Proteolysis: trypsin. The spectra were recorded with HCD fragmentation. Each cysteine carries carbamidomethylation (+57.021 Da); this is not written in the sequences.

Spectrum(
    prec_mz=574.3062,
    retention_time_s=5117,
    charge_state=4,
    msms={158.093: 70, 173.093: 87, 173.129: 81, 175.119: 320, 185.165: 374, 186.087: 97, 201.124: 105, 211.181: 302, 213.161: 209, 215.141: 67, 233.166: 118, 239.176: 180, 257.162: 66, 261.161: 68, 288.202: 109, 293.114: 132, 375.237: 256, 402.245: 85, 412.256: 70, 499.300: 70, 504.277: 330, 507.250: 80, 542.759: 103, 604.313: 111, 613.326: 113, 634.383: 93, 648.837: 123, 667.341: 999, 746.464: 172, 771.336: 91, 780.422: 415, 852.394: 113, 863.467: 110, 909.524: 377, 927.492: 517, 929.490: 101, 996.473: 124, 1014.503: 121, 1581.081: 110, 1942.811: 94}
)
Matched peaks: y1 (175.119), y3 (375.237), y4 (504.277), y5 (667.341), y6 (780.422), y7 (927.492), b2 (213.161), b4 (412.256), b12++ (613.326), b13++ (648.837), y1-NH3 (158.093), y2-NH3 (257.162), b12-H2O++ (604.313), a2 (185.165), internal TV-CO (173.129), internal QG (186.087), internal TV (201.124), internal FL-CO (233.166), internal FL (261.161), internal YE (293.114)
Peptide: VLAQGIHFSASNAAFLYETVR (99%)
Elemental formula: C105H160N28O30
Calculated monoisotopic mass: 2293.1855 Da
Mass error: +4.4 ppm
Cleavages seen: 10 of 20
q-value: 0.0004
Residues the ladder does not order: V1-L2, A3-Q4, G5-N12, T19-V20